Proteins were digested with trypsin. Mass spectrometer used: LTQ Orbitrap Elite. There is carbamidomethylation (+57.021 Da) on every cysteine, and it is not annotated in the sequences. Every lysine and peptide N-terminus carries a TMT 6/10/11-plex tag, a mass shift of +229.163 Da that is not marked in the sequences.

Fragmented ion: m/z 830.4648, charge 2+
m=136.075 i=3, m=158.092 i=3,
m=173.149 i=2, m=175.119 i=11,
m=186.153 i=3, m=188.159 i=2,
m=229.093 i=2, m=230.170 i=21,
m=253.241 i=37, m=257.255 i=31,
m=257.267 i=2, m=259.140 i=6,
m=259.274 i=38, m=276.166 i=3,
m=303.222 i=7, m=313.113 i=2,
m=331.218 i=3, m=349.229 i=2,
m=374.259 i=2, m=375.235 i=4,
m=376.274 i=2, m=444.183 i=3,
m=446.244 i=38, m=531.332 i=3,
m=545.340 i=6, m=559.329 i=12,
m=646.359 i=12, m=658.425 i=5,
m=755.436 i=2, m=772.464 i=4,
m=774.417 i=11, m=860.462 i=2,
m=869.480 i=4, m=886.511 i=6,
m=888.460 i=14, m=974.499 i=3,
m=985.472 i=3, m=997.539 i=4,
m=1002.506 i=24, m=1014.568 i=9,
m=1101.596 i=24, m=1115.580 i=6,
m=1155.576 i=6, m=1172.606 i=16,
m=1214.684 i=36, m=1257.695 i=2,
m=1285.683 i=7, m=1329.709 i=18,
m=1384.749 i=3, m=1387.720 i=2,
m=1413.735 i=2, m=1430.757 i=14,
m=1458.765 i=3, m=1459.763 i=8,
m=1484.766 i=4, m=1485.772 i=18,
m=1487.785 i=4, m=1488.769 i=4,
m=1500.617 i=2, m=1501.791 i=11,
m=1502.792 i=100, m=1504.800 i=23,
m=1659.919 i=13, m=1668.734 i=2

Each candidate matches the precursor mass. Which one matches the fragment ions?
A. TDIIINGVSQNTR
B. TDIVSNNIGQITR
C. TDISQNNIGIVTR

C, i.e. TDISQNNIGIVTR.

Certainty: confident, 99%
Interpreted peaks:
  158.092 y1-NH3
  175.119 y1
  229.093 int(NN)
  230.170 whole tag
  259.140 y2-NH3
  276.166 y2
  303.222 a1
  331.218 b1
  375.235 y3
  444.183 int(SQNN)
  446.244 b2
  531.332 a3
  545.340 y5
  559.329 b3
  646.359 b4
  658.425 y6
  755.436 y7-NH3
  772.464 y7
  774.417 b5
  860.462 a6
  869.480 y8-NH3
  886.511 y8
  888.460 b6
  985.472 b7-NH3
  997.539 y9-NH3
  1002.506 b7
  1014.568 y9
  1101.596 y10
  1115.580 b8
  1155.576 b9-NH3
  1172.606 b9
  1214.684 y11
  1257.695 a10
  1285.683 b10
  1329.709 y12
  1384.749 b11
  1659.919 parent